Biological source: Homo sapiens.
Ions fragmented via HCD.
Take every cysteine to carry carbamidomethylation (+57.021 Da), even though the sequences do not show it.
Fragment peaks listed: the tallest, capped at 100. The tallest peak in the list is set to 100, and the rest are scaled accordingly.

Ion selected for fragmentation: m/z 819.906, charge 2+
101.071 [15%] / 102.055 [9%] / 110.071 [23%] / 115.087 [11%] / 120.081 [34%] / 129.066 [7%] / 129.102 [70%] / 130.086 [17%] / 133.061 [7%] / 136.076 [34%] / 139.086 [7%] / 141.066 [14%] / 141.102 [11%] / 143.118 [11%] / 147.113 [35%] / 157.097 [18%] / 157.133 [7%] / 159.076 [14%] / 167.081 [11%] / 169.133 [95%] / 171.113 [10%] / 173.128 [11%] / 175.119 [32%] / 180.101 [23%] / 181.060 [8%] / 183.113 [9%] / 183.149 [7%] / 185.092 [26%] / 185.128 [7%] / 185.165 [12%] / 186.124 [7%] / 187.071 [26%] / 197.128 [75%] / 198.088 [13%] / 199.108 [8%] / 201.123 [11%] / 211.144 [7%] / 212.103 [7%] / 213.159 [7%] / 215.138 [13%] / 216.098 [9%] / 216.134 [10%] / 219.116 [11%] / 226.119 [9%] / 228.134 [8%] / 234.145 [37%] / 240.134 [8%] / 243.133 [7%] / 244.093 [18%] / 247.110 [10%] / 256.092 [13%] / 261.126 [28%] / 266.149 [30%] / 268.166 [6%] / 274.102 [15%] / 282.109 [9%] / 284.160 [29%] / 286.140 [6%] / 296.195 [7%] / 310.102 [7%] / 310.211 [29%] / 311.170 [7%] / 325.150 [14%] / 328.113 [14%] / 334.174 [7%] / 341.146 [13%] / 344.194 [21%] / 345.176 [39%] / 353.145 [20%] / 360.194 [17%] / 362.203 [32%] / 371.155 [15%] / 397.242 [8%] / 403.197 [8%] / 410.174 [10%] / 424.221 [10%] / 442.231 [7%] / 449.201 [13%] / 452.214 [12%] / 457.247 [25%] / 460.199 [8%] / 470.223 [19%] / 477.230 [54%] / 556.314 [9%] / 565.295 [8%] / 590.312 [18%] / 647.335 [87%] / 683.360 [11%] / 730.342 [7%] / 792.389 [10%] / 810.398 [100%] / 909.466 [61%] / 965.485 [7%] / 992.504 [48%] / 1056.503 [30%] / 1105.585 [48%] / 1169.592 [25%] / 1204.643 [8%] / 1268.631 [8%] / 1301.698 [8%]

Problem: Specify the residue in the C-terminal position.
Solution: Lysine, K.

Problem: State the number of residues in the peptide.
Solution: It has 15 residues.

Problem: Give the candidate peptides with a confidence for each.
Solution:
  ADSPVLM[+15.9949]VYGLDQSK 0.99

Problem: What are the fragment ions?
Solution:
101.071 → imm. Q
129.102 → y(1)-H2O
130.086 → y(1)-NH3
136.076 → imm. Y
143.118 → internal GL-CO
147.113 → y(1)
157.097 → internal SP-CO
159.076 → a(2)
167.081 → internal SP-H2O
169.133 → internal PV-CO
171.113 → internal GL
185.092 → internal SP
185.165 → internal VL-CO
187.071 → b(2)
197.128 → internal PV
198.088 → internal QS-H2O
213.159 → internal VL
216.098 → internal QS
216.134 → y(2)-H2O
219.116 → internal M[+15.9949]V-CO
234.145 → y(2)
244.093 → internal DQ
247.110 → internal M[+15.9949]V
256.092 → b(3)-H2O
261.126 → internal LM[+15.9949]
266.149 → internal SPV-H2O
274.102 → b(3)
284.160 → internal SPV
286.140 → internal GLD
310.211 → internal PVL
334.174 → internal YGL
344.194 → y(3)-H2O
345.176 → y(3)-NH3
353.145 → b(4)-H2O
360.194 → internal VLM[+15.9949]
362.203 → y(3)
371.155 → b(4)
397.242 → internal SPVL
410.174 → internal M[+15.9949]VY
442.231 → a(5)
449.201 → internal YGLD
452.214 → b(5)-H2O
457.247 → internal PVLM[+15.9949]
460.199 → y(4)-NH3
470.223 → b(5)
477.230 → y(4)
556.314 → internal PVLM[+15.9949]V
565.295 → b(6)-H2O
590.312 → y(5)
647.335 → y(6)
683.360 → y(12) 2+
730.342 → b(7)
792.389 → y(7)-H2O
810.398 → y(7)
909.466 → y(8)
992.504 → y(9)-CH4SO
1056.503 → y(9)
1105.585 → y(10)-CH4SO
1169.592 → y(10)

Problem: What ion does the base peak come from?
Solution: m/z 810.398 is y(7): the last 7 residues (YGLDQSK), charge 1+.

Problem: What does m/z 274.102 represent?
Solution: That peak, m/z 274.102, is b(3): the first 3 residues (ADS), charge 1+.

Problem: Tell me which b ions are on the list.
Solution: b2, b3, b4, b5 and b7.

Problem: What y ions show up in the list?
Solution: y1, y2, y3, y4, y5, y6, y7, y8, y9, y10 and y12.